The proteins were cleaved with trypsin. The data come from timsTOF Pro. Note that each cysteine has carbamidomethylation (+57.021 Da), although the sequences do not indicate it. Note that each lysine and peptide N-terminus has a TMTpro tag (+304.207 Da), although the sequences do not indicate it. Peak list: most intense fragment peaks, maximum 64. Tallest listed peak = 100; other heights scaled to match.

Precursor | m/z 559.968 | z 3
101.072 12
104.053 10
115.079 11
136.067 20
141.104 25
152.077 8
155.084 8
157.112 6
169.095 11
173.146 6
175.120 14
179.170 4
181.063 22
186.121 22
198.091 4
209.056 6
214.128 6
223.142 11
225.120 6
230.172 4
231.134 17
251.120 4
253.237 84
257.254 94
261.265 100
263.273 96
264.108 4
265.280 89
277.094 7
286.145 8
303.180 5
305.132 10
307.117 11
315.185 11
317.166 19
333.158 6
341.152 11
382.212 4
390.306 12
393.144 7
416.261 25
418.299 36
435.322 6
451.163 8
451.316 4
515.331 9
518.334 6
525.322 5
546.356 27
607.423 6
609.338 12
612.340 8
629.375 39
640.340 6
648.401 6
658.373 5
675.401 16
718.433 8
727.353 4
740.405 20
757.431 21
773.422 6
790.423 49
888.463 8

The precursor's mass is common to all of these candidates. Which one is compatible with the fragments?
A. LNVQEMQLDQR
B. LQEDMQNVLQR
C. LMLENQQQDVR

Answer: B
The b and y ion matches total 3 for A, 12 for B and 2 for C.

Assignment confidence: very high
Peak labels:
b4 790.423
y5 629.375
b1 418.299
b2 546.356
y3 416.261
y6 757.431
y6-NH3 740.405
b3 675.401
y1 175.120
Imm-Q 101.072
a1 390.306
y5^2 315.185
Imm-M 104.053
y4 515.331
y5-NH3 612.340
y7 888.463
y2 303.180
b3-NH3 658.373